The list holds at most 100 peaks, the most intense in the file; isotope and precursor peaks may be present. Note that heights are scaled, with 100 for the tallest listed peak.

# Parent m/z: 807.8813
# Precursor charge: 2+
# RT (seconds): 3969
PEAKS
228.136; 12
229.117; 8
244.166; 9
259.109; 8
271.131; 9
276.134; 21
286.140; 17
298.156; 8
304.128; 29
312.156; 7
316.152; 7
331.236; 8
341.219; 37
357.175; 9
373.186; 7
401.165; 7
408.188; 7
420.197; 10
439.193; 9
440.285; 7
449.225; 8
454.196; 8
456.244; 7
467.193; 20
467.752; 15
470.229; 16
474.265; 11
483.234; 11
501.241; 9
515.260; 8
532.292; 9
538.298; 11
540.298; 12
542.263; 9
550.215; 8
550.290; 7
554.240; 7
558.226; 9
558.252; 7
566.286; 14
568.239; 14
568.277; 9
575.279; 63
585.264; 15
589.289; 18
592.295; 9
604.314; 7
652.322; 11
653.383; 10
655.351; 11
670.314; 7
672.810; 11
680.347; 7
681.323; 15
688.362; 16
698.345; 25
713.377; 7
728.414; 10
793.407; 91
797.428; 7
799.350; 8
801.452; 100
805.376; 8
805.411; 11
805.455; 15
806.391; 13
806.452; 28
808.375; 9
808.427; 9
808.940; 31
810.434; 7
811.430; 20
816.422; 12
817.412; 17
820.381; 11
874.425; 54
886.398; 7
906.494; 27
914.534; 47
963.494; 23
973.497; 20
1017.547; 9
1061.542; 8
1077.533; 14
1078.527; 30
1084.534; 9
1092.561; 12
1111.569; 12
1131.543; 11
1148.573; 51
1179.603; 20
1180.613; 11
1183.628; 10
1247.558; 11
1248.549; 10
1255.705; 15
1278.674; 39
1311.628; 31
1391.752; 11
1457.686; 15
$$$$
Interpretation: (+42.01)-NFYANFQVDEIGR
Confidence in the match: very likely
Competing matches: nothing close
Mods: acetylation on the N-terminus | Formula: C73H103N19O23 | Error: +0.4 ppm | Explained intensity: 18% | Bonds covered: 8 of 12 | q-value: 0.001
Peak annotations:
276.134,a2
304.128,b2
439.193,a3
467.193,b3
474.265,y4
566.286,y10-NH3++
589.289,y5
688.362,y6
799.350,b6
816.422,y7
963.494,y8
1077.533,y9
1131.543,y10-NH3
1148.573,y10
1311.628,y11

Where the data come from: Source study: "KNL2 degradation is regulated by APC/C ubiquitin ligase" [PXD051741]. Material from Arabidopsis thaliana was analysed. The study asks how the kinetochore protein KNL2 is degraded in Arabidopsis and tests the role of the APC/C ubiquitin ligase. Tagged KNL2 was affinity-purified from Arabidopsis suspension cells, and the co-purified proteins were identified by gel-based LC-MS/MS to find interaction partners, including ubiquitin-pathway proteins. Conditions of this sample: extract: IgG bead affinity purification, in-gel tryptic digest. Enzyme used for proteolysis: trypsin. Tandem mass spectra were obtained on maXis.